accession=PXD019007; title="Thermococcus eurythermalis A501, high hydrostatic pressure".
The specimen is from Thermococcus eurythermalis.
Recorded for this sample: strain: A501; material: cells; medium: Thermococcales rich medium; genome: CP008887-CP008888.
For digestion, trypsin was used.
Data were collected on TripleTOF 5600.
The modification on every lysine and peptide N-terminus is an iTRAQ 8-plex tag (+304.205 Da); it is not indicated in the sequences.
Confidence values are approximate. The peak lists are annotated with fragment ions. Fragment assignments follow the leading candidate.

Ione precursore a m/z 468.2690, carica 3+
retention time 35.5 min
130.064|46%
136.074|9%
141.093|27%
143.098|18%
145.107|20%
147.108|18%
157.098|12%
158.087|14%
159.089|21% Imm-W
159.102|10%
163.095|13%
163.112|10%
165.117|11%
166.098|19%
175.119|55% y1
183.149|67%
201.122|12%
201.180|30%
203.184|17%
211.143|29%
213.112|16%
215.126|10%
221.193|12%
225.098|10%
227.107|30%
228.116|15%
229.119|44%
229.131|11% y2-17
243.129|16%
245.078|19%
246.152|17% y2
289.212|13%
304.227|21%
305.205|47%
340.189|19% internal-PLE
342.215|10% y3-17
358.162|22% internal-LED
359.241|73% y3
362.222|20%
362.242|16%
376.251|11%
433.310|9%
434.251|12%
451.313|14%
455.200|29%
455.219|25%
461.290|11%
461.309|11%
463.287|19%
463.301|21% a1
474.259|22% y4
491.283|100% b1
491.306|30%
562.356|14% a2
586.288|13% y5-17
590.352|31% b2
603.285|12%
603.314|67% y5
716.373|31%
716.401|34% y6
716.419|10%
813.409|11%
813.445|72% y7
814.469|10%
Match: WVPLEDIAR (confidence 0.99)
Modifications: only the fixed ones
Mass error: -5.1 ppm
Intensity explained: 40%
Bond coverage: 8 of 8
Species: Thermococcus eurythermalis
Observed mass: 1401.785 Da
Order not fixed by the main ion series: none